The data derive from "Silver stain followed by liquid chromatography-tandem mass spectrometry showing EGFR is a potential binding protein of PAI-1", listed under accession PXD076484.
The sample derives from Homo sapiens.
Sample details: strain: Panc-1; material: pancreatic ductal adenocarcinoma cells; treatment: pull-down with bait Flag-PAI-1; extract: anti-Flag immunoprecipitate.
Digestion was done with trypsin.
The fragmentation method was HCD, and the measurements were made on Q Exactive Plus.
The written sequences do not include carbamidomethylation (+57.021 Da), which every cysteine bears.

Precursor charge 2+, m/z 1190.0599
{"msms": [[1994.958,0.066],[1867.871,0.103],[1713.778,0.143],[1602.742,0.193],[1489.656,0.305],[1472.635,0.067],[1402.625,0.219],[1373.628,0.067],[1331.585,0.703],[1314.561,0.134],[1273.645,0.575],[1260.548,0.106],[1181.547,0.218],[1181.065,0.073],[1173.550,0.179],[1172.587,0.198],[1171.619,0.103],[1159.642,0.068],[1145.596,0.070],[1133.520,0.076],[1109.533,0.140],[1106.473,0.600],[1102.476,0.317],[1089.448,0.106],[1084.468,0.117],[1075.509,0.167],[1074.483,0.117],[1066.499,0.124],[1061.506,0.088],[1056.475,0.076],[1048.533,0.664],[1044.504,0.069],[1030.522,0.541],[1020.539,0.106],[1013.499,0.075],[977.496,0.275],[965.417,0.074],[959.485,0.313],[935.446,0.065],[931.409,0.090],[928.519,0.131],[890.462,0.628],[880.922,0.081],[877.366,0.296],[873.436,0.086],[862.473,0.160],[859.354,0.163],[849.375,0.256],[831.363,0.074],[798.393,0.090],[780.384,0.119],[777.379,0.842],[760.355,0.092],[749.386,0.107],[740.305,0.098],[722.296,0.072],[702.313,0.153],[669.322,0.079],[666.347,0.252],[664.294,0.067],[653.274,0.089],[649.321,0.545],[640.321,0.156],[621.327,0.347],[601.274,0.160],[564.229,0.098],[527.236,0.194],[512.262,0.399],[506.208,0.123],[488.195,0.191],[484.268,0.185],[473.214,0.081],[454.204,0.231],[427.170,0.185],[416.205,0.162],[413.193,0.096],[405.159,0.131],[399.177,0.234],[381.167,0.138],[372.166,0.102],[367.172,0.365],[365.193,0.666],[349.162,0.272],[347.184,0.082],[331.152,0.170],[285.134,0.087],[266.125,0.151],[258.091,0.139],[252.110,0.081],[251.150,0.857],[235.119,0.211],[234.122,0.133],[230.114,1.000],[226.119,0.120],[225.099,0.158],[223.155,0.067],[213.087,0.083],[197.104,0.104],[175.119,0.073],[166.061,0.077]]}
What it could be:
1) LHNFHQLSAPQPCFTFSHPN | high
Formula: C108H151N31O29S
Theoretical neutral mass: 2378.1015 Da
Share of listed intensity explained: 75%
Source protein: Protein arginine N-methyltransferase 5 (PRMT5, O14744)
Protein positions: 506-525
Observed mass: 2378.105 Da
Termini: one end was not made by the enzyme
Order not shown by the fragments: P12-T15, P19-N20
Labelled peaks:
mz,ion
230.114,y2+
367.172,y3+
454.204,y4+
601.274,y5+
1106.473,y9+
1331.585,y11+
1402.625,y12+
1489.656,y13+
1602.742,y14+
1867.871,y16+
1133.520,y19++
251.150,b2+
365.193,b3+
512.262,b4+
649.321,b5+
777.379,b6+
890.462,b7+
977.496,b8+
1048.533,b9+
1145.596,b10+
1273.645,b11+
1075.509,b18++
213.087,y2-NH3+
349.162,y3-H2O+
1089.448,y9-NH3+
1314.561,y11-NH3+
1472.635,y13-NH3+
1713.778,y15-NH3+
1056.475,y18-NH3++
347.184,b3-H2O+
760.355,b6-NH3+
873.436,b7-NH3+
959.485,b8-H2O+
1030.522,b9-H2O+
880.922,b15-H2O++
1066.499,b18-H2O++
223.155,a2+
484.268,a4+
621.327,a5+
749.386,a6+
862.473,a7+
1020.539,a9+
1181.547,precursor-NH3++
197.104,internal-SH-CO
225.099,internal-SH
226.119,internal-PQ
235.119,internal-HP
252.110,internal-HN
258.091,internal-PC
266.125,internal-HQ
285.134,internal-FH
372.166,internal-FSH
399.177,internal-HNF
405.159,internal-PCF
413.193,internal-FHQ
473.214,internal-TFSH
506.208,internal-PCFT
527.236,internal-NFHQ
653.274,internal-PCFTF
740.305,internal-PCFTFS